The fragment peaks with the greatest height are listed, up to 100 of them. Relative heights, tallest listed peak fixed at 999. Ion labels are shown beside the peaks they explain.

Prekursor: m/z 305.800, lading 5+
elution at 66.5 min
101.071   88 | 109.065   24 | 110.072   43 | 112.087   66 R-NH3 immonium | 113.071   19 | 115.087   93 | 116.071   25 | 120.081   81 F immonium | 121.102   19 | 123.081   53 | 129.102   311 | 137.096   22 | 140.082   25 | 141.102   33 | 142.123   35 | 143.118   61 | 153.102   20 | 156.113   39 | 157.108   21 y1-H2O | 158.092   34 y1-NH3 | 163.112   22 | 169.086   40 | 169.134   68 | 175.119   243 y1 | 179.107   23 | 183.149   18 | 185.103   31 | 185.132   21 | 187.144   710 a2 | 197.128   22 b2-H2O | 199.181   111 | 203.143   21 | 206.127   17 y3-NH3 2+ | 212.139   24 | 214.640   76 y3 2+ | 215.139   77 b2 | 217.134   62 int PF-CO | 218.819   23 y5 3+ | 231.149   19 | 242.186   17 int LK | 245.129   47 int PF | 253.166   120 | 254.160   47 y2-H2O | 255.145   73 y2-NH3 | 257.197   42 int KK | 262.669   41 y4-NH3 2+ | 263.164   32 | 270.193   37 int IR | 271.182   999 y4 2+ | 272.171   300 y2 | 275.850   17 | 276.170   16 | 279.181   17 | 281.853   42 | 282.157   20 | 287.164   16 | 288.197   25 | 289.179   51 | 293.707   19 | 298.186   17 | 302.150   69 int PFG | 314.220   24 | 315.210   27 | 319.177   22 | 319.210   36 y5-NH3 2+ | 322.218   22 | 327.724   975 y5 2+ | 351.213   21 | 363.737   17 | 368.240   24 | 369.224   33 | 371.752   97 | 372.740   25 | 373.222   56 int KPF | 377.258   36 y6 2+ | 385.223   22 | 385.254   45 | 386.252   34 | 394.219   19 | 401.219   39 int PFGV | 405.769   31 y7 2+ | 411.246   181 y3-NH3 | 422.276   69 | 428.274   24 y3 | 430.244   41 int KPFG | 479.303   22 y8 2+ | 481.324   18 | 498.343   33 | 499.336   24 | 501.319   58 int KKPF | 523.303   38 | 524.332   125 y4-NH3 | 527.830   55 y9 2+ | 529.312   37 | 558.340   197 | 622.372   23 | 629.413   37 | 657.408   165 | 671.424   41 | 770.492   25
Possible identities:
  TLKKPFGVLIRPR (confidence 99%)
Formula: C72H125N21O15
Matched intensity: 63%
Stretches of unproven order: T1-L2

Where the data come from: The sample was taken from Macrostomum lignano. Conditions of this sample: strain: DV1. Digestion protease: trypsin. Instrument used: Q Exactive. Fragmentation used: HCD.